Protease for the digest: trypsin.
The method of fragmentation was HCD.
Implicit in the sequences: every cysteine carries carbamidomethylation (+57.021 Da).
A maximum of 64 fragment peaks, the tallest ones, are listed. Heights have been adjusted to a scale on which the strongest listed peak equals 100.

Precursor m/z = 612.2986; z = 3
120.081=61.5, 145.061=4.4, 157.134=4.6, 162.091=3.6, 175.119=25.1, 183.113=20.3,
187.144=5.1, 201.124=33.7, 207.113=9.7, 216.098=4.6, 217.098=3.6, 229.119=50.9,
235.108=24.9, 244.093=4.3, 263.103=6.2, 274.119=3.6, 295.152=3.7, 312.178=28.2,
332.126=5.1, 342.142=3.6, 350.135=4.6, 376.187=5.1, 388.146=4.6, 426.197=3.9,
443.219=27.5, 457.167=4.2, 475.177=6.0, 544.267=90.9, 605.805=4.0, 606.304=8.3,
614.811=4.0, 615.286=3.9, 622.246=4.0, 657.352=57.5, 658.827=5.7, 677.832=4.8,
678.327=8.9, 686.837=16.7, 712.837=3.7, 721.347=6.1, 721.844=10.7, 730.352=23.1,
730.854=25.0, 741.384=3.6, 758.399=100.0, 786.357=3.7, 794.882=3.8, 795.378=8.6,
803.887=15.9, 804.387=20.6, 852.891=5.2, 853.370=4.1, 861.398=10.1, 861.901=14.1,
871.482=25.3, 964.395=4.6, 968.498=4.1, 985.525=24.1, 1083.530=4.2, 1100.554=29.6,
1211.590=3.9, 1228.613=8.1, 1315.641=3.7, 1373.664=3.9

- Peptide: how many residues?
  Its length is 16 residues.

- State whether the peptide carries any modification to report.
  No modifications to list.

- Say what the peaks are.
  {"y1": 175.119, "y2": 312.178, "y3": 443.219, "y4": 544.267, "y5": 657.352, "y6": 758.399, "y7": 871.482, "y8": 985.525, "y9": 1100.554, "y10": 1228.613, "y10 2+": 614.811, "y11": 1315.641, "y12 2+": 686.837, "y13 2+": 730.352, "y14 2+": 803.887, "y15 2+": 861.398, "b2": 229.119, "b3": 376.187, "b9": 964.395, "y2-NH3": 295.152, "y3-NH3": 426.197, "y8-NH3": 968.498, "y9-NH3": 1083.530, "y10-NH3": 1211.590, "y10-H2O 2+": 605.805, "y12-H2O 2+": 677.832, "y12-NH3 2+": 678.327, "y13-H2O 2+": 721.347, "y13-NH3 2+": 721.844, "y14-H2O 2+": 794.882, "y14-NH3 2+": 795.378, "y15-NH3 2+": 852.891, "a2": 201.124, "internal SG": 145.061, "internal FS-CO": 207.113, "internal SQ": 216.098, "internal FS-H2O": 217.098, "internal FS": 235.108, "internal QD": 244.093, "internal DF": 263.103, "internal DFS-H2O": 332.126, "internal DFS": 350.135, "internal GSQD": 388.146, "immonium F": 120.081, "y13 2+ iso1": 730.854, "y14 2+ iso1": 804.387, "y15 2+ iso1": 861.901}

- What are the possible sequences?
  IDFSGSQDNLTITMHR [confident, 99%]

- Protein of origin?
  T-cell antigen CD7 (CD7, P09564), residues 88 to 103.

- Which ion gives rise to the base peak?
  The ion y6 accounts for m/z 758.399: the last 6 residues (TITMHR), charge 1+.